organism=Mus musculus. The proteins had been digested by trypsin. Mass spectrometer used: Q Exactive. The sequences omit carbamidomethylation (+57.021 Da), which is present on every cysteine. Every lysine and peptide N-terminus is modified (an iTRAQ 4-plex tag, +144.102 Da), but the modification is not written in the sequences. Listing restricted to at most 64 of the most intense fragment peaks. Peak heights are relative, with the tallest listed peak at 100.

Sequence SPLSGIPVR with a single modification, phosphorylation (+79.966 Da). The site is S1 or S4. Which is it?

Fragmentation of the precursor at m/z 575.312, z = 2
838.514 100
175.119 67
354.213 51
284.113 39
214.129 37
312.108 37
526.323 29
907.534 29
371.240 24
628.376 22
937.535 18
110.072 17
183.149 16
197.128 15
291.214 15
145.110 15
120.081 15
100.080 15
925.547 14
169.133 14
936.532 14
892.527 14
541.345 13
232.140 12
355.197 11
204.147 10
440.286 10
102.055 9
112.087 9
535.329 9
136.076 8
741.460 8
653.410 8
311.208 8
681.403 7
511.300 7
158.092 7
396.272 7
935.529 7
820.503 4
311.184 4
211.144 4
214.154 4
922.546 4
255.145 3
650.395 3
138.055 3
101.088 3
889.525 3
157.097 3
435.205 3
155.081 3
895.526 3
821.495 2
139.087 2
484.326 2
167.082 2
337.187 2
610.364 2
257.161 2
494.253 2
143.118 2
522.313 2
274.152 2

It sits on S1: S[Phospho]PLSGIPVR. S1 fits b1 at 312.108, y6 at 628.376 and y8 at 838.514; the alternative, S4, fails to.

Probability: 0.99
Annotation: y1 = 175.12 | y3 = 371.24 | y4 = 484.33 | y5 = 541.35 | y6 = 628.38 | y7 = 741.46 | y8 = 838.51 | b1 = 312.11 | y1-NH3 = 158.09 | y2-NH3 = 257.16 | y3-NH3 = 354.21 | y6-H2O = 610.36 | y8-H2O = 820.50 | y8-NH3 = 821.50 | b2-H3PO4 = 311.18 | b4-H3PO4 = 511.30 | b6-H3PO4 = 681.40 | a1 = 284.11 | a3 = 494.25 | p-H3PO4++ = 526.32 | int(PV-CO) = 169.13 | int(PL-CO) = 183.15 | int(PV) = 197.13 | int(PL) = 211.14 | int(PLSG) = 355.20 | imm R-NH3 = 112.09 | whole tag = 145.11